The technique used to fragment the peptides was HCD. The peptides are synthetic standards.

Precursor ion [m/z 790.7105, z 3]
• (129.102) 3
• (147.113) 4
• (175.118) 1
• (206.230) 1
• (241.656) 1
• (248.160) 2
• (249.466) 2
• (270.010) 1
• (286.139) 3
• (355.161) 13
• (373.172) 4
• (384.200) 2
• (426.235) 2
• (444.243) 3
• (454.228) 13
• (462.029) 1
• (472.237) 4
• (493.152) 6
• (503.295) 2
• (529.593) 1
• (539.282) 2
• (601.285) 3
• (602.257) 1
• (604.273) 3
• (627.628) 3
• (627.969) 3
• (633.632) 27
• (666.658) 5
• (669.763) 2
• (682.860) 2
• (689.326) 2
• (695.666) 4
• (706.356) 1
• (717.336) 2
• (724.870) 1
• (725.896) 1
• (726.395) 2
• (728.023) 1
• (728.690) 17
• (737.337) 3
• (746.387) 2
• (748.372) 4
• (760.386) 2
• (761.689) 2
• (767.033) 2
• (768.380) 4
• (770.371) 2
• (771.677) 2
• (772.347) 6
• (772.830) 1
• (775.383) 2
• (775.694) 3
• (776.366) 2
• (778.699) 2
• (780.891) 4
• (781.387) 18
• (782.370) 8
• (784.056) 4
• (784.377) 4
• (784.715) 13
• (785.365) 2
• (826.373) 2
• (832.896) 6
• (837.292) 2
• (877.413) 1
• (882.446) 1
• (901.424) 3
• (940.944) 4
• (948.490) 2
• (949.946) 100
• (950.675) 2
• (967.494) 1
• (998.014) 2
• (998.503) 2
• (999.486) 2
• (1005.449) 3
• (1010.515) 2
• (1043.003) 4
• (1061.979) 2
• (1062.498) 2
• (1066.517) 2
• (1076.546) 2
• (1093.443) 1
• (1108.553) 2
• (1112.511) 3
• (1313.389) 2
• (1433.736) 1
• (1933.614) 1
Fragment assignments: 147.113 [y(1)], 248.160 [y(2)], 689.326 [y(12)(2+)], 782.370 [y(14)(2+)], 832.896 [y(15)(2+)], 901.424 [y(16)(2+)], 949.946 [y(17)(2+)], 999.486 [y(18)(2+)], 1043.003 [y(19)(2+)], 695.666 [y(19)(3+)], 728.690 [y(20)(3+)], 767.033 [y(21)(3+)], 286.139 [b(3)], 373.172 [b(4)], 472.237 [b(5)], 706.356 [b(7)], 1005.449 [b(19)(2+)], 1061.979 [b(20)(2+)], 1112.511 [b(21)(2+)], 129.102 [y(1)-H2O], 746.387 [y(7)-NH3], 940.944 [y(17)-H2O(2+)], 355.161 [b(4)-H2O], 454.228 [b(5)-H2O], 444.243 [a(5)], 784.715 [parent-H2O(3+)]
Best hit: ADVSVPHTGENC[Carbamidomethyl]SPRMEAALTK, probable, 90%
Modified residues: carbamidomethylation on C12 | Calculated monoisotopic mass: 2369.1104 Da | Observed mass: 2369.110 Da